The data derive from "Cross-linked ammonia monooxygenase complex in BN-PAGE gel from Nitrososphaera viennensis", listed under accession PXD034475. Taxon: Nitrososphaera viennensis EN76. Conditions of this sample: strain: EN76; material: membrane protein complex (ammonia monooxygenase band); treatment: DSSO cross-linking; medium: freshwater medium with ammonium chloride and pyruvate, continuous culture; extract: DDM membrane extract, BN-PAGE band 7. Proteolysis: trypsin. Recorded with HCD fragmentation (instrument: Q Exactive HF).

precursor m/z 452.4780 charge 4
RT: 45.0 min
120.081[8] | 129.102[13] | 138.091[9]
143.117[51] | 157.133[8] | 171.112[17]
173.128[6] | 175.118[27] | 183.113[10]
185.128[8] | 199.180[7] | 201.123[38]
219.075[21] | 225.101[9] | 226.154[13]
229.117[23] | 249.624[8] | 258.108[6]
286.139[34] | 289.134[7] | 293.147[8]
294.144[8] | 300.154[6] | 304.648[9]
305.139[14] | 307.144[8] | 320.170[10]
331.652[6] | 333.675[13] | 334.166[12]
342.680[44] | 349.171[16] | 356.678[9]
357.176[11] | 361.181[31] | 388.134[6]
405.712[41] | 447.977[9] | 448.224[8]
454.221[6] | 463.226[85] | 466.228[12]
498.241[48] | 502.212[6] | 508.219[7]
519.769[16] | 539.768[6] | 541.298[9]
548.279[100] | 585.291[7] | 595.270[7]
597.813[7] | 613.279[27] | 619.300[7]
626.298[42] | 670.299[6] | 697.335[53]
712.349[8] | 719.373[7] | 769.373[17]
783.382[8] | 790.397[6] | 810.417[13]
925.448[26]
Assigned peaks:
143.117  int. GL-CO
157.133  int. LA-CO
171.112  int. GL
175.118  y1
185.128  int. LA
201.123  int. EV-CO
226.154  b2
229.117  int. EV
249.624  y4++
286.139  int. EVG
300.154  int. DLA
304.648  y5-H2O++
305.139  y5-NH3++
307.144  b5++
349.171  y6++
356.678  b6++
361.181  y3
388.134  int. EEE
405.712  y7++
447.977  precursor-H2O++++
448.224  precursor-NH3++++
454.221  y8-H2O++
463.226  y8++
466.228  b4-H2O
498.241  y4
519.769  y9++
539.768  y10-NH3++
548.279  y10++
595.270  b5-H2O
597.813  y11++
613.279  b5
626.298  y5
697.335  y6
712.349  b6
769.373  b7
810.417  y7
925.448  y8
Candidates, best first:
1) PKEEEVGLDLAQHGER (confidence 0.99)
Molecular formula: C76H123N23O28
Precursor mass error: -4.4 ppm
Explained intensity: 76%
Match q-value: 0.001
Source protein: Ammonium transporter (amt1, A0A060HFT5)
Position in protein: 482-497
Organism: Nitrososphaera viennensis
Peptide ends: one end was not made by the enzyme